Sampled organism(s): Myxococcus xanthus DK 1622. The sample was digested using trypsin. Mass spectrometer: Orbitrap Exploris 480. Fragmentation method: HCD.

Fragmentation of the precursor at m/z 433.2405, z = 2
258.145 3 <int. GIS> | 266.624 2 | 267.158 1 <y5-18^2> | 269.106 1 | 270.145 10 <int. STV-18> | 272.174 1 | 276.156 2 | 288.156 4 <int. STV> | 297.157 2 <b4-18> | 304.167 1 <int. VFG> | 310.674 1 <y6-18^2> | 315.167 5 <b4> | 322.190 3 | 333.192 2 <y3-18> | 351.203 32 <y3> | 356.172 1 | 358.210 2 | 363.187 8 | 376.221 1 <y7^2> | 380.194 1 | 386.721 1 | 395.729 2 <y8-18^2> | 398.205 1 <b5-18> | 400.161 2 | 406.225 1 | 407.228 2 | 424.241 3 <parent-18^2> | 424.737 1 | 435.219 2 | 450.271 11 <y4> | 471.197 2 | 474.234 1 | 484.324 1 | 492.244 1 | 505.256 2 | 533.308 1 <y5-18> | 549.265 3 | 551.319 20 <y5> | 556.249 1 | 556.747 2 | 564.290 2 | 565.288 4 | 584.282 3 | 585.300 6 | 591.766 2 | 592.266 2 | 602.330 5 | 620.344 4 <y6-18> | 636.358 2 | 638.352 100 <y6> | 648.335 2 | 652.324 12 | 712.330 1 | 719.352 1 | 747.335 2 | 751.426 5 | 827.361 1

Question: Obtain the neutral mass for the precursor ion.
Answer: That works out to 864.466 Da: (m/z − 1.00728) × 2.

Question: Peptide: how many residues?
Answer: The peptide is 9 residues long.

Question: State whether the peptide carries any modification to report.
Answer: No, nothing to report.

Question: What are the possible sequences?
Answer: GGISTVFGK
Assignment confidence: 99%
Likely co-fragmented peptide: IAHFDYWSEK (3+), giving 276.16 y2; 322.19 b3; 363.19 y3; 549.27 y4; 584.28 b5; 712.33 y5; 827.36 y6